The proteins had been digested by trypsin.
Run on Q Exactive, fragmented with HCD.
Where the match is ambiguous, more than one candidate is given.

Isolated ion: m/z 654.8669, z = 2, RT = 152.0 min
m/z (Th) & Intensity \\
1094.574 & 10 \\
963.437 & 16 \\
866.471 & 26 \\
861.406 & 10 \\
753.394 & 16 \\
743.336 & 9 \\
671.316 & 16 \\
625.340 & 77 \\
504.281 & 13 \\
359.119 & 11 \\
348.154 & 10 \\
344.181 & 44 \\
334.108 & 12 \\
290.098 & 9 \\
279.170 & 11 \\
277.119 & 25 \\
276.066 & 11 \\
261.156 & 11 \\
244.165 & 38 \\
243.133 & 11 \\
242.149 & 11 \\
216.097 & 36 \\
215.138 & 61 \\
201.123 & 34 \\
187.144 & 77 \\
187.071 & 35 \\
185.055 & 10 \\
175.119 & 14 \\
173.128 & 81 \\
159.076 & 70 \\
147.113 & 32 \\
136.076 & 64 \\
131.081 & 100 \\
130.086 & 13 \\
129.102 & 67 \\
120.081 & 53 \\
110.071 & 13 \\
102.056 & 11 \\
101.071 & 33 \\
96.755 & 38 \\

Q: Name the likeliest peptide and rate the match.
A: TIEVLQPNPAAR 0.99

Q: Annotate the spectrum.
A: a2 (187.144) | y6 (625.340) | b2 (215.138) | b3 (344.181) | immonium Q (101.071) | y7 (753.394) | y1 (175.119) | immonium E (102.056)

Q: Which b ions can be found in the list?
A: b2 and b3.